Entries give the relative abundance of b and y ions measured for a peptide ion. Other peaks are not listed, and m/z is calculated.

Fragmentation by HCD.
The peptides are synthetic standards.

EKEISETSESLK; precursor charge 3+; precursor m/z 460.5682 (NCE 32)
147.113 779 y1
258.145 107 b2
260.197 698 y2
282.155 63 y5^2+
332.679 51 y6^2+
347.229 456 y3
476.271 776 y4
500.271 46 b4
563.304 999 y5
587.304 55 b5
625.827 12 y11^2+
664.351 861 y6
716.346 49 b6
793.394 153 y7
880.426 37 y8

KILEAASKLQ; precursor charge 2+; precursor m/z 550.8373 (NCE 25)
147.076 350 y1
242.186 313 b2
260.160 248 y2
355.270 216 b3
357.213 84 b7^2+
388.255 100 y3
421.261 53 b8^2+
475.287 153 y4
477.803 729 b9^2+
484.313 197 b4
546.325 210 y5
555.350 228 b5
617.362 389 y6
626.387 279 b6
713.419 381 b7
746.404 360 y7
841.514 493 b8
859.488 999 y8
954.598 279 b9
972.572 390 y9

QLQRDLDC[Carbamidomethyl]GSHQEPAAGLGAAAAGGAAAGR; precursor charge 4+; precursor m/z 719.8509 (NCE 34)
175.119 46 y1
232.140 31 y2
242.150 16 b2
303.178 58 y3
374.215 96 y4
445.252 82 y5
502.273 286 y6
523.235 16 b13^3+
555.586 45 b14^3+
559.295 932 y7
571.307 32 y15^2+
579.265 69 b15^3+
602.944 70 b16^3+
621.952 118 b17^3+
630.332 610 y8
655.799 18 b11^2+
659.646 35 b18^3+
678.653 155 b19^3+
701.369 383 y9
772.406 173 y10
784.350 258 b13^2+
832.876 13 b14^2+
843.443 30 y11
868.394 209 b15^2+
900.465 85 y12
903.913 196 b16^2+
932.424 999 b17^2+
988.966 90 b18^2+
1017.477 306 b19^2+
1052.995 99 b20^2+
1088.514 52 b21^2+
1310.591 19 b11
1567.692 23 b13

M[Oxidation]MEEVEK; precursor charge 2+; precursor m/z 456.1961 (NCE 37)
147.113 999 y1
276.155 566 y2
279.083 242 b2
375.224 401 y3
408.126 112 b3
504.266 224 y4
633.309 578 y5
764.349 115 y6

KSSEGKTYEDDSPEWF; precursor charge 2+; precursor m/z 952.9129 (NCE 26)
166.086 9 y1
216.134 28 b2
352.166 309 y2
432.209 58 b4
481.208 9 y3
489.230 16 b5
563.257 11 b10^2+
578.261 395 y4
617.325 141 b6
620.770 11 b11^2+
664.286 47 b12^2+
665.293 116 y5
712.812 67 b13^2+
718.373 40 b7
777.334 665 b14^2+
780.320 12 y6
870.373 999 b15^2+
881.436 70 b8
895.347 20 y7
1010.479 91 b9
1024.389 14 y8
1125.506 85 b10
1187.453 22 y9
1240.533 143 b11
1288.500 14 y10
1327.565 193 b12
1553.660 48 b14